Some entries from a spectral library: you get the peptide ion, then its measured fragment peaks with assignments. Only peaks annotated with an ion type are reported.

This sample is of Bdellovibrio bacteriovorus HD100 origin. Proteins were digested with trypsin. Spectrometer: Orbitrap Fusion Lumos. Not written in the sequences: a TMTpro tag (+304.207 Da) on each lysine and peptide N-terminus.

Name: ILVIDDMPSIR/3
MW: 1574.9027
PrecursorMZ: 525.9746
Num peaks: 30
175.118 10 y1
185.092 3 int. PS
201.123 3 int. SI
229.118 5 int. ID
236.647 4 y4++
271.176 4 y2-NH3
288.202 2 y2
305.215 5 whole tag
344.145 10 int. IDD
358.208 3 y3-NH3
362.102 2 int. DDM
375.234 7 y3
390.303 15 a1
418.298 65 b1
454.277 4 y4-H2O
455.260 14 y4-NH3
472.287 64 y4
503.387 4 a2
531.382 100 b2
585.317 2 y5-H2O
586.303 2 y5-NH3
602.455 8 a3
603.327 46 y5
630.450 69 b3
718.353 21 y6
743.537 2 b4
815.374 3 y7-H2O
833.380 30 y7
946.464 12 y8
973.586 10 b6
ID confidence: 0.99

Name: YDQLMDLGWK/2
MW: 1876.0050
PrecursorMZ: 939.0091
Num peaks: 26
244.092 5 int. DQ
305.214 32 whole tag
440.285 20 a1
451.320 100 y1
468.277 45 b1
583.304 90 b2
637.397 33 y2
683.368 13 a3
694.420 85 y3
711.361 55 b3
796.449 14 a4
807.505 65 y4
824.446 50 b4
922.529 36 y5
955.484 28 b5
1053.570 15 y6
1070.511 99 b6
1166.645 16 y7
1167.657 17 y7 isotope
1183.597 32 b7
1184.599 32 b7 isotope
1240.618 25 b8
1277.694 8 y8-NH3
1278.696 10 y8-NH3 isotope
1294.705 6 y8
1409.733 5 y9
ID confidence: 0.99